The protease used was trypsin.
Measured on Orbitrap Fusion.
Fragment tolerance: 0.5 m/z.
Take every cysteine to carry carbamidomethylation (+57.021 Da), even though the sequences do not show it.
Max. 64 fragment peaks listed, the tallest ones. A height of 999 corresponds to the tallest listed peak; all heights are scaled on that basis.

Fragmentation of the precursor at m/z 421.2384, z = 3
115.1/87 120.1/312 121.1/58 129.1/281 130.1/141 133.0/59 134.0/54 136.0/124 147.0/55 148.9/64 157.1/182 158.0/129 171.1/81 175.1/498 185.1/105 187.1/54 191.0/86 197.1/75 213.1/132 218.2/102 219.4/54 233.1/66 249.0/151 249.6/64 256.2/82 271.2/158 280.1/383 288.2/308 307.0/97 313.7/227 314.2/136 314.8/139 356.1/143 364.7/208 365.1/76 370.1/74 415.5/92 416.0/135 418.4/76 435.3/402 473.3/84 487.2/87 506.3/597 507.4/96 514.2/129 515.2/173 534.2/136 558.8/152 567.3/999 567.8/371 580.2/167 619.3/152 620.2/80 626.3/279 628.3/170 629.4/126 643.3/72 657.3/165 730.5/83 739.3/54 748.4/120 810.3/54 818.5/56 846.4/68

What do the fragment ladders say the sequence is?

Precursor (3+) at m/z 421.2384: neutral mass 1260.693 Da.

y ladder from the C-terminus, baseline water + proton = 19.018:
y1 175.1: +156.1 = R
y2 288.2: +113.1 = L/I
y3 435.3: +147.1 = F
y4 506.3: +71.0 = A
y5 619.3: +113.0 = L/I
y6 748.4: +129.1 = E
Final y -> MH+: 513.3 = unidentified residues

That gives <513.3>ELAFLR; these steps do not settle the rest. Any L could be I.

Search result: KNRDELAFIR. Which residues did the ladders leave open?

513.3: KNRD, 513.266 by calculation
Peptide mass: 1260.694 Da (calculated).

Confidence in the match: 99%
Matched peaks: 567.3 y9^2+, 506.3 y4, 175.1 y1, 435.3 y3, 120.1 immonium F, 288.2 y2, 271.2 y2-NH3, 619.3 y5, 748.4 y6, 218.2 y3^2+, 507.4 y4 isotope, 415.5 precursor-H2O^3+, 730.5 y6-H2O, 620.2 y5 isotope, 418.4 y3-NH3, 643.3 b5, 846.4 y7-NH3